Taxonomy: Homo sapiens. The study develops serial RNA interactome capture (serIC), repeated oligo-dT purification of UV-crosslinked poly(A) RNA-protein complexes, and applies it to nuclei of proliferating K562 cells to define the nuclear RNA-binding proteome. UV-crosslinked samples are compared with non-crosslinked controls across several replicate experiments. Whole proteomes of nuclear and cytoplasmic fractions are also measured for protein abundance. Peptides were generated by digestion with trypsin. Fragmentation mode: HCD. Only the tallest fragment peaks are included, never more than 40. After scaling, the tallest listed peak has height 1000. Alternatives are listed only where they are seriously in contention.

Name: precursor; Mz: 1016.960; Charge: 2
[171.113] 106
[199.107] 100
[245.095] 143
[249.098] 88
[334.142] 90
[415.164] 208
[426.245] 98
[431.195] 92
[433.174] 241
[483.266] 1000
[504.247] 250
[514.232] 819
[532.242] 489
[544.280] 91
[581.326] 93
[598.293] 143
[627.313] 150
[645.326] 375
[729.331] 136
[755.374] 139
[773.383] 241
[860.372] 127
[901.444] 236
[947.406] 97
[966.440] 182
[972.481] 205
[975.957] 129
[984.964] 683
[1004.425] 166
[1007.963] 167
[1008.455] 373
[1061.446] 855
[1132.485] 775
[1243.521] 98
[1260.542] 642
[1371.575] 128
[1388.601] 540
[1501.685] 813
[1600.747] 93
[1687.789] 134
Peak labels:
- a2, 171.113
- b2, 199.107
- internal-PM[Oxidation], 245.095
- internal-M[Oxidation]SV, 334.142
- b4-H2O, 415.164
- y4, 426.245
- internal-PM[Oxidation]SV, 431.195
- b4, 433.174
- y5, 483.266
- a5, 504.247
- b5-H2O, 514.232
- b5, 532.242
- internal-PM[Oxidation]SVL, 544.280
- b6-CH4SO, 581.326
- y6, 598.293
- b6-H2O, 627.313
- b6, 645.326
- y7, 729.331
- b7-H2O, 755.374
- b7, 773.383
- y8, 860.372
- b8, 901.444
- y9, 947.406
- y19^2, 966.440
- b9, 972.481
- prec-CH4SO^2, 984.964
- y10, 1004.425
- prec-H2O^2, 1007.963
- prec-NH3^2, 1008.455
- y11, 1061.446
- y12, 1132.485
- y13-NH3, 1243.521
- y13, 1260.542
- y14-NH3, 1371.575
- y14, 1388.601
- y15, 1501.685
- y16, 1600.747
- y17, 1687.789
Leading candidate: TPM[Oxidation]SVLQQAGGSMMDGPGPR (99%)
Modifications: oxidation on M3 | Molecular formula: C82H137N25O29S3 | Calculated monoisotopic mass: 2031.9176 Da | Backbone bonds with an ion: 16 of 19 | Taxon: Homo sapiens | Residues whose order the peaks leave open: P17-R20